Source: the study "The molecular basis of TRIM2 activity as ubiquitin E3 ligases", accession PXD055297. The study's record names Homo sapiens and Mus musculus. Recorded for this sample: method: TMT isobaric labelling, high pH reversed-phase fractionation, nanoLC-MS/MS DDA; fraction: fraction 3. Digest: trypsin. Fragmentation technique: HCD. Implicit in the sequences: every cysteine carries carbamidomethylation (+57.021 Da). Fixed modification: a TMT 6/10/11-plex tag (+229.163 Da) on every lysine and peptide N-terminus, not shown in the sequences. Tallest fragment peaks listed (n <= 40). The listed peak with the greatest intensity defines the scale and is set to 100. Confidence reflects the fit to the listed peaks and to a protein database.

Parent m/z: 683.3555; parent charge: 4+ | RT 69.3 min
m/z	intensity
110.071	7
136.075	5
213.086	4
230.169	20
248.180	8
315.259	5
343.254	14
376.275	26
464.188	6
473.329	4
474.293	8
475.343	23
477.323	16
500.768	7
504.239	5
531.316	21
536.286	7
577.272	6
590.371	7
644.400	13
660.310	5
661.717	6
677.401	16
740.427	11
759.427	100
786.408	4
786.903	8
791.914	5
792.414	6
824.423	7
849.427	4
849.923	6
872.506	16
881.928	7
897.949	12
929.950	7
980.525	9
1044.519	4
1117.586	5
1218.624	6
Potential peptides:
- IMGLDLPDGGHLTHGYM[Oxidation]SDVK: 99%
PTMs: oxidation on M17 | Error: +0.2 ppm | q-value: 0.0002
Fragment annotation: 110.07 = imm H, 136.08 = imm Y, 213.09 = int. PD, 230.17 = cleaved tag, 315.26 = a1, 343.25 = b1, 376.28 = y1, 464.19 = int. PDGGH, 474.29 = b2, 475.34 = y2, 531.32 = b3, 577.27 = int. PDGGHL, 590.37 = y3, 644.40 = b4, 677.40 = y4, 759.43 = b5, 872.51 = b6, 897.95 = y15-CH4SO++, 929.95 = y15++, 980.53 = y7-CH4SO, 1044.52 = y7, 1117.59 = y8-CH4SO, 1218.62 = y9-CH4SO